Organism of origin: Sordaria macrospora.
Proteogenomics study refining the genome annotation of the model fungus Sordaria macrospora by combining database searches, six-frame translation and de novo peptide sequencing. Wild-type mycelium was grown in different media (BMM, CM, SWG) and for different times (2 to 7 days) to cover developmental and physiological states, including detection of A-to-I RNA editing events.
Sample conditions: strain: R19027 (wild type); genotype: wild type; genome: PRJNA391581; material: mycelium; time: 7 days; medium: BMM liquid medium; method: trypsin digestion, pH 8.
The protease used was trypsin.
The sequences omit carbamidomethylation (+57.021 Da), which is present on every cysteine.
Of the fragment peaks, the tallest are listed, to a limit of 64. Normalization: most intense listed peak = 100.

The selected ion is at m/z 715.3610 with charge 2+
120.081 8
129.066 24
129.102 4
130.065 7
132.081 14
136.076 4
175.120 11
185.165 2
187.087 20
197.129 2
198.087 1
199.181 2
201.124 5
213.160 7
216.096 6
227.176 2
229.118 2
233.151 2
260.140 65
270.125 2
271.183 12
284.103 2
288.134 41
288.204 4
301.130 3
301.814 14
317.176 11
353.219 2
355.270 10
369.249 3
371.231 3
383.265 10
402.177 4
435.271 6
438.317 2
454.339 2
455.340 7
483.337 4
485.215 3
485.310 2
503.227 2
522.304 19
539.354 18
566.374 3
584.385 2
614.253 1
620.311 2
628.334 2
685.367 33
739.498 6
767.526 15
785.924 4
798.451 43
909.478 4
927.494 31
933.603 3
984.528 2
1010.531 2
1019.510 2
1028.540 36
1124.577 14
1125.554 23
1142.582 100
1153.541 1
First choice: TWNTELYSFLR (prob. 99%)
Modified residues: none | Elemental formula: C67H96N16O19 | Theoretical neutral mass: 1428.7038 Da | Backbone bonds with an ion: 9 of 10 | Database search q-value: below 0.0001 | Protein match: E3 ubiquitin-protein ligase listerin (SMACR_04659, A0A8S8ZRZ2) | Species: Sordaria macrospora | Neutral mass: 1428.707 Da | Order taken from the database: T1-W2
Marked peaks:
120.081 8 imm F
129.066 24 ?
129.102 4 ?
130.065 7 ?
132.081 14 ?
136.076 4 imm Y
175.120 11 y1
185.165 2 ?
187.087 20 ?
197.129 2 ?
198.087 1 ?
199.181 2 ?
201.124 5 ?
213.160 7 ?
216.096 6 ?
227.176 2 ?
229.118 2 ?
233.151 2 ?
260.140 65 a2
270.125 2 b2-H2O
271.183 12 ?
284.103 2 ?
288.134 41 b2
288.204 4 y2
301.130 3 int WN
301.814 14 ?
317.176 11 ?
353.219 2 ?
355.270 10 ?
369.249 3 ?
371.231 3 ?
383.265 10 ?
402.177 4 b3
435.271 6 y3
438.317 2 ?
454.339 2 ?
455.340 7 ?
483.337 4 ?
485.215 3 b4-H2O
485.310 2 ?
503.227 2 b4
522.304 19 y4
539.354 18 ?
566.374 3 ?
584.385 2 ?
614.253 1 b5-H2O
620.311 2 ?
628.334 2 ?
685.367 33 y5
739.498 6 ?
767.526 15 ?
785.924 4 ?
798.451 43 y6
909.478 4 y7-H2O
927.494 31 y7
933.603 3 ?
984.528 2 ?
1010.531 2 y8-H2O
1019.510 2 ?
1028.540 36 y8
1124.577 14 y9-H2O
1125.554 23 y9-NH3
1142.582 100 y9
1153.541 1 ?